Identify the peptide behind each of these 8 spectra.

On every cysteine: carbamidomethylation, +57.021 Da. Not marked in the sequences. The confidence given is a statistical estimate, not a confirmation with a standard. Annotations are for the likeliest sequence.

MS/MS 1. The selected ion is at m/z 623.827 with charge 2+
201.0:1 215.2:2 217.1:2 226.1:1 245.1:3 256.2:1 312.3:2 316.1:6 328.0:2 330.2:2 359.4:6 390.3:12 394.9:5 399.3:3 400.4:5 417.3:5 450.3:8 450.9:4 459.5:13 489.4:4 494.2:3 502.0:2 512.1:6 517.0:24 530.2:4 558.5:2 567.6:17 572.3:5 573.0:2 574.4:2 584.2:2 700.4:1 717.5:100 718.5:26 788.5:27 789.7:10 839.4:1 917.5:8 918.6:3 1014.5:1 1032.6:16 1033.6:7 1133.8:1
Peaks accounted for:
390.3	y3 +SKR
489.4	y4 +V
717.5	y6 +PM
359.4	y6^2
788.5	y7 +A
394.9	y7^2
917.5	y8 +E
1032.6	y9 +D
517.0	y9^2
567.6	y10^2 +T
215.2	b2 +LT
330.2	b3 +D
530.2	b5 +EA
450.3	y8-H2O^2
558.5	y10-H2O^2
839.4	b8-H2O
459.5	y8^2 or b4
718.5	y6+i
918.6	y8+i
1033.6	y9+i
Suggested sequence: LTDEAPMVSKR
Confidence: almost certain, 99%
Modified residues: none
Taxon: Bacillus subtilis
Measured neutral mass: 1245.639 Da

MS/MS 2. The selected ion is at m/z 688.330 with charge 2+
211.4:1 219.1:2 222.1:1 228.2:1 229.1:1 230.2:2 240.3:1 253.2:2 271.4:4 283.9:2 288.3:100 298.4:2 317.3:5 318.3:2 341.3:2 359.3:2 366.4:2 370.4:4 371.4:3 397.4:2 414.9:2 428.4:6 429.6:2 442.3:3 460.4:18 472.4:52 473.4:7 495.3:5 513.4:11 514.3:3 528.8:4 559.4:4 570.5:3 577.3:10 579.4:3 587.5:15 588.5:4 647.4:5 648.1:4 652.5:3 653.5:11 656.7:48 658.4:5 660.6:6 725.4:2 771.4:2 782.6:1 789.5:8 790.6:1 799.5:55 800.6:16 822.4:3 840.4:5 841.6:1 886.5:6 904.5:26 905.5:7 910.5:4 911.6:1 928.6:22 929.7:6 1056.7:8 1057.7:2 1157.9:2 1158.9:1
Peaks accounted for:
371.4	y3 +PVR
472.4	y4 +T
587.5	y5 +D
799.5	y7 +PD
928.6	y8 +E
1056.7	y9 +K
528.8	y9^2
579.4	y10^2 +T
577.3	b5
789.5	b7 +PD
904.5	b8 +D
910.5	y8-H2O
559.4	b5-H2O
886.5	b8-H2O
473.4	y4+i
588.5	y5+i
790.6	b7+i
800.6	y7+i
905.5	b8+i
929.7	y8+i
1057.7	y9+i
Suggested sequence: M[Oxidation]ATKEPDDTPVR
Confidence: almost certain, 99%
Modified residues: oxidation on M1
Taxon: Bacillus subtilis
Measured neutral mass: 1374.645 Da

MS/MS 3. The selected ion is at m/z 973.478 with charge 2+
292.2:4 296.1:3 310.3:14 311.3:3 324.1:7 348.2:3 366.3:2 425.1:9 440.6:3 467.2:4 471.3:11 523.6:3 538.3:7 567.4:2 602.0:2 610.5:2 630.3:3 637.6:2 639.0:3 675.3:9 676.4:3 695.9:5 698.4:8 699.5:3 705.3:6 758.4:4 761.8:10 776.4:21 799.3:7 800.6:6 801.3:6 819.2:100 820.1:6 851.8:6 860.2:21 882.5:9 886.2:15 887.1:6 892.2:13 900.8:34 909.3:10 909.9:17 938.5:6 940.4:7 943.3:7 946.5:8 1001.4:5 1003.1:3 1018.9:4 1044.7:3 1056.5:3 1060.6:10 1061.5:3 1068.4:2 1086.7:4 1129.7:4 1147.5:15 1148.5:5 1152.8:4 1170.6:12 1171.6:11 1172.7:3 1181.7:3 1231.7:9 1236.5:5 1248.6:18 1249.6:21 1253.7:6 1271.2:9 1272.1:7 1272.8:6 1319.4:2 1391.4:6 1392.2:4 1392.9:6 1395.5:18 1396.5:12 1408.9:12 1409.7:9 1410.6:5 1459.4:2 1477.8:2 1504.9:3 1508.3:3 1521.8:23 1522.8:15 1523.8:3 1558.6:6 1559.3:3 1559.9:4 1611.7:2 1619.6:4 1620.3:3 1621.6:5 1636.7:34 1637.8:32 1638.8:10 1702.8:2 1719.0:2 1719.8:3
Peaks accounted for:
310.3	y2 +YK
425.1	y3 +D
538.3	y4 +I
675.3	y5 +H
776.4	y6 +T
946.5	y8 +GI
1060.6	y9 +N
1147.5	y10 +S
1248.6	y11 +T
1395.5	y12 +F
860.2	y14^2 +CY
909.9	y15^2 +V
698.4	b5
799.3	b6 +T
886.2	b7 +S
1170.6	b10 +NGI
1408.9	b12 +TH
1521.8	b13 +I
1636.7	b14 +D
819.2	b14^2
292.2	y2-H2O
758.4	y6-H2O
1129.7	y10-H2O
1231.7	y11-NH3
1253.7	b11-H2O
900.8	b15^2 or y15-H2O^2
676.4	y5+i
699.5	b5+i
887.1	b7+i
1061.5	y9+i
1148.5	y10+i
1396.5	y12+i
1409.7	b12+i
1522.8	b13+i
1637.8	b14+i
Suggested sequence: KVCYFTSNGITHIDYK
Confidence: almost certain, 99%
Modified residues: only the fixed ones
Taxon: Bacillus subtilis
Measured neutral mass: 1944.941 Da

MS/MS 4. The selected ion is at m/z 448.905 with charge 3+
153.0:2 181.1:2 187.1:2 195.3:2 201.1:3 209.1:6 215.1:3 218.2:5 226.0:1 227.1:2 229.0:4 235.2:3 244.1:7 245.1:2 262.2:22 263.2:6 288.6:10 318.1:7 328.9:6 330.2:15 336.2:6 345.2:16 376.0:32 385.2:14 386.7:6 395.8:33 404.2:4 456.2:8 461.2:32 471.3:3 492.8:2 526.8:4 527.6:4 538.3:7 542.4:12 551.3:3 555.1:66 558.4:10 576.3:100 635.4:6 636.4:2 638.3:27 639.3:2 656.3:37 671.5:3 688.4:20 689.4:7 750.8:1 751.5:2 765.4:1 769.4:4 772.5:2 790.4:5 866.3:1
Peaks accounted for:
218.2	y2 +AK
404.2	y4 +AD
461.2	y5 +G
576.3	y6 +D
288.6	y6^2
345.2	y7^2 +I
790.4	y8 +T
395.8	y8^2
551.3	y11^2 +VIV
244.1	b2 +DQ
456.2	b4 +VI
656.3	b6 +VT
769.4	b7 +I
385.2	b7^2
471.3	b9^2 +DG
542.4	y11-H2O^2
538.3	b5-NH3
638.3	b6-H2O
751.5	b7-H2O
555.1	b11-H2O^2 or b5
Suggested sequence: DQVIVTIDGADAK
Confidence: almost certain, 99%
Modified residues: none
Taxon: Bacillus subtilis
Measured neutral mass: 1343.693 Da

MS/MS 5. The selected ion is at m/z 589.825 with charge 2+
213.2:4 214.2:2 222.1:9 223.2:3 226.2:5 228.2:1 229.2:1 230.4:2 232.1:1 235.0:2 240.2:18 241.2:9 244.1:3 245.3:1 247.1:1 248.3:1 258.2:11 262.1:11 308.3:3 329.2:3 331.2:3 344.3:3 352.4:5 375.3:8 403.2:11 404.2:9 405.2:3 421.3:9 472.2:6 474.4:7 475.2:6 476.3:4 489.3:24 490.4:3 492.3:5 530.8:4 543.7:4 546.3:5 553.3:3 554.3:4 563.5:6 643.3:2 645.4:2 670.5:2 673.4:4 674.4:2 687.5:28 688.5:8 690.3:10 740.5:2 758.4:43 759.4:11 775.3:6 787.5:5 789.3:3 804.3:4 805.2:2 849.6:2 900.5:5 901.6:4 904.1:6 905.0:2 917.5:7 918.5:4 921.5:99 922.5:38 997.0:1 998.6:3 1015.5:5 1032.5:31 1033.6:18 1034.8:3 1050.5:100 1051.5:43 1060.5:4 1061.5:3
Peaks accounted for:
262.1	y2 +DK
375.3	y3 +L
489.3	y4 +N
687.5	y6 +VV
758.4	y7 +A
921.5	y8 +Y
1050.5	y9 +E
258.2	b2 +KE
421.3	b3 +Y
492.3	b4 +A
690.3	b6 +VV
917.5	b8 +NL
1032.5	b9 +D
244.1	y2-H2O
472.2	y4-NH3
670.5	y6-NH3
240.2	b2-H2O
403.2	b3-H2O
673.4	b6-NH3
787.5	b7-NH3
900.5	b8-NH3
1015.5	b9-NH3
490.4	y4+i
674.4	b6-NH3+i
688.5	y6+i
759.4	y7+i
901.6	b8-NH3+i
918.5	b8+i
922.5	y8+i
1033.6	b9+i
1051.5	y9+i
Suggested sequence: KEYAVVNLDK
Confidence: almost certain, 99%
Modified residues: none
Taxon: Bacillus subtilis
Measured neutral mass: 1177.635 Da

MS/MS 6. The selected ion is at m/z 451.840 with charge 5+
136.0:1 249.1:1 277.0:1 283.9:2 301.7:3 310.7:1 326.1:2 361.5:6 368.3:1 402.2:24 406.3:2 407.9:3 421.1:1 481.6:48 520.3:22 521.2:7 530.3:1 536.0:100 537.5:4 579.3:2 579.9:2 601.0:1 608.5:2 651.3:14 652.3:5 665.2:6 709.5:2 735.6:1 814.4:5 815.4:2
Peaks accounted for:
665.2	y11^2
481.6	y12^3 +I
536.0	y13^3 +Y
579.3	y14^3 +M
520.3	b4
651.3	b5 +M
814.4	b6 +Y
407.9	b6^2
521.2	b4+i
652.3	b5+i
815.4	b6+i
Suggested sequence: KYEVMYIIRPNIDEESKK
Confidence: almost certain, 99%
Modified residues: none
Taxon: Bacillus subtilis
Measured neutral mass: 2254.164 Da

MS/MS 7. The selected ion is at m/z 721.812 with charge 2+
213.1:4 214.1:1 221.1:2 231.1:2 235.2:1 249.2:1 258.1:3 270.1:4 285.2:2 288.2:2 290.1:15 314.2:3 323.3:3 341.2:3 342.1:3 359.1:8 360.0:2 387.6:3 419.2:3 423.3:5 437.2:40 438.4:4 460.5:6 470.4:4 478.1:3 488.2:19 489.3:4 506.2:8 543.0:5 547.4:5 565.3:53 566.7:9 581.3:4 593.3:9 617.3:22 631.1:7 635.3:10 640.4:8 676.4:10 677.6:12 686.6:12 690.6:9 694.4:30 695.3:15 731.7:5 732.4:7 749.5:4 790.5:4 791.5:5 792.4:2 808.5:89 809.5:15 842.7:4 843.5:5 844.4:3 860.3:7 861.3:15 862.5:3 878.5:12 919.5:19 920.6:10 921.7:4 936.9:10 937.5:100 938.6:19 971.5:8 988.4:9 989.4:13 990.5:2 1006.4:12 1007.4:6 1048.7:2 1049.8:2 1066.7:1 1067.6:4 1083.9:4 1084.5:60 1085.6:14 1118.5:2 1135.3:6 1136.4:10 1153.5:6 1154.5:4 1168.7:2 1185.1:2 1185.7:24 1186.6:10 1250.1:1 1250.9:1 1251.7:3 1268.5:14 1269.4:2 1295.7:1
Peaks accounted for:
290.1	y2 +DR
437.2	y3 +F
565.3	y4 +Q
694.4	y5 +E
808.5	y6 +N
937.5	y7 +E
1084.5	y8 +F
543.0	y8^2
1185.7	y9 +T
593.3	y9^2
686.6	y11^2 +GE
258.1	b3 +AGE
359.1	b4 +T
506.2	b5 +F
635.3	b6 +E
749.5	b7 +N
878.5	b8 +E
1006.4	b9 +Q
1153.5	b10 +F
1268.5	b11 +D
419.2	y3-H2O
547.4	y4-H2O
676.4	y5-H2O
790.5	y6-H2O
791.5	y6-NH3
919.5	y7-H2O
1067.6	y8-NH3
341.2	b4-H2O
488.2	b5-H2O
617.3	b6-H2O
732.4	b7-NH3
860.3	b8-H2O
861.3	b8-NH3
988.4	b9-H2O
989.4	b9-NH3
1136.4	b10-NH3
360.0	b4+i
438.4	y3+i
489.3	b5-H2O+i
695.3	y5+i
792.4	y6-NH3+i
809.5	y6+i
862.5	b8-NH3+i
920.6	y7-H2O+i
938.6	y7+i
990.5	b9-NH3+i
1007.4	b9+i
1085.6	y8+i
1154.5	b10+i
1186.6	y9+i
1269.4	b11+i
Suggested sequence: AGETFENEQFDR
Confidence: almost certain, 99%
Modified residues: none
Taxon: Bacillus subtilis
Measured neutral mass: 1441.609 Da

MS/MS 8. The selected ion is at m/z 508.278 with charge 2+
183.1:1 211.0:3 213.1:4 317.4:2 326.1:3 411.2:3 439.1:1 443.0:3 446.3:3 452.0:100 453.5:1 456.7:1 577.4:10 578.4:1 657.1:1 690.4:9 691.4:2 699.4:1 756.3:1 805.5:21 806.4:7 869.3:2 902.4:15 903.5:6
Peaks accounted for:
446.3	y4
577.4	y5 +M
690.4	y6 +L
805.5	y7 +D
902.4	y8 +P
452.0	y8^2
211.0	b2 +LP
326.1	b3 +D
699.4	b6 +LME
869.3	b8 +AV
183.1	a2
411.2	a4
578.4	y5+i
691.4	y6+i
806.4	y7+i
903.5	y8+i
Suggested sequence: LPDLMEAVK
Confidence: almost certain, 99%
Modified residues: none
Taxon: Bacillus subtilis
Measured neutral mass: 1014.541 Da

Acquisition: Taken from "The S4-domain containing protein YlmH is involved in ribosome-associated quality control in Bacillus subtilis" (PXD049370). The origin of the sample is Bacillus subtilis subsp. subtilis str. 168. Digestion: trypsin. Spectra from Q Exactive Plus. Fragment m/z values are accurate only to about 0.5.